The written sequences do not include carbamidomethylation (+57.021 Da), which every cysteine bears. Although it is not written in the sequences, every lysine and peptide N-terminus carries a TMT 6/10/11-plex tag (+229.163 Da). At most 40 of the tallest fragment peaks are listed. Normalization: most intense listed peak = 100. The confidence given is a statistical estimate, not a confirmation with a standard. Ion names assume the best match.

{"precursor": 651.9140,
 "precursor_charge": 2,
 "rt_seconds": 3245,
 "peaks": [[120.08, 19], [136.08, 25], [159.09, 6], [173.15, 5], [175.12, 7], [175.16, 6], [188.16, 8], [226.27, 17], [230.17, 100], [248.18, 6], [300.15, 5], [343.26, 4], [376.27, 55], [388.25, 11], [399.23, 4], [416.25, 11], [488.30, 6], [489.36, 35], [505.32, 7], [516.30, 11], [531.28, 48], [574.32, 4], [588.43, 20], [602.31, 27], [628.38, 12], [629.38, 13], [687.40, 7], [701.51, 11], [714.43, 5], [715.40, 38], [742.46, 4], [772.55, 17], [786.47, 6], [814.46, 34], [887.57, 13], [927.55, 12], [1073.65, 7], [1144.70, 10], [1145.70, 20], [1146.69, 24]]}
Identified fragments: 159.09 is immonium W, 230.17 is intact tag, 300.15 is internal DAL, 376.27 is y1, 388.25 is a1, 399.23 is internal DALV, 416.25 is b1, 489.36 is y2, 531.28 is b2, 574.32 is a3, 588.43 is y3, 602.31 is b3, 687.40 is a4, 701.51 is y4, 715.40 is b4, 772.55 is y5, 786.47 is a5, 814.46 is b5, 887.57 is y6, 927.55 is b6
Proposed peptides:
1) WDALVIK	0.99
Modifications: only the fixed ones
Calculated mass: 1301.8113 Da
Precursor mass error: +1.6 ppm
Explained intensity: 68%
Cleavages seen: 6 of 6
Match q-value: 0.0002
Precursor neutral mass: 1301.813 Da
Residues whose order the peaks leave open: none

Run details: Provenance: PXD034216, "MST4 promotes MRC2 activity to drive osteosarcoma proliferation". The specimen is from Homo sapiens. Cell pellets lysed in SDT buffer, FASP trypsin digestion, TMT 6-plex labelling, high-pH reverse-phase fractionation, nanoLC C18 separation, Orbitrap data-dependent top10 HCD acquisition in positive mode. Conditions of this sample: strain: SaOS-2; material: osteosarcoma cells; tmt mix: MST4 overexpression and empty vector control, three replicates each. Enzyme used for proteolysis: trypsin. Mass spectrometer: Orbitrap Fusion. Fragmentation method: HCD.